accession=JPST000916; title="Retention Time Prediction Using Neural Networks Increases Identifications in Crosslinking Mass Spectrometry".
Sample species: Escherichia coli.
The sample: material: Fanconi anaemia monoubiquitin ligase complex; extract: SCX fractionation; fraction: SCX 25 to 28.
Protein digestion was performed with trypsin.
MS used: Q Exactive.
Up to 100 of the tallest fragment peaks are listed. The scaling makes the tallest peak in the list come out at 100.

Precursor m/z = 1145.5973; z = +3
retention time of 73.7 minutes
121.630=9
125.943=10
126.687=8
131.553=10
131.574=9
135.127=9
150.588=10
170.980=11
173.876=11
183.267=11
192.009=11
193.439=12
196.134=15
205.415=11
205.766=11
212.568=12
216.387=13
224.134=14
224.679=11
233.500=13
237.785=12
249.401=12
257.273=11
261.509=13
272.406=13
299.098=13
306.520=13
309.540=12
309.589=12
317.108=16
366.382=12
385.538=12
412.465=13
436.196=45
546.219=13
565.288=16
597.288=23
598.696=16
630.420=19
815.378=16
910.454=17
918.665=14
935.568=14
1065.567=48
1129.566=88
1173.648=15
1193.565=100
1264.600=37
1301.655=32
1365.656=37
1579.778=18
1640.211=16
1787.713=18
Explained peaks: y4 (436.20); y11 (1193.57); y11^2+ (597.29); y12 (1264.60); y13 (1365.66); y15 (1579.78); y11-CH4SO (1129.57); y11-CH4SO^2+ (565.29); y13-CH4SO (1301.66); b8-H2O (815.38); internal PEM[Oxidation]TA (546.22)
Match: LDVSTTESLLIDKAQQLTLTAPEM[Oxidation]TALVGGM[Oxidation]R, 60%
Observed mass: 3433.770 Da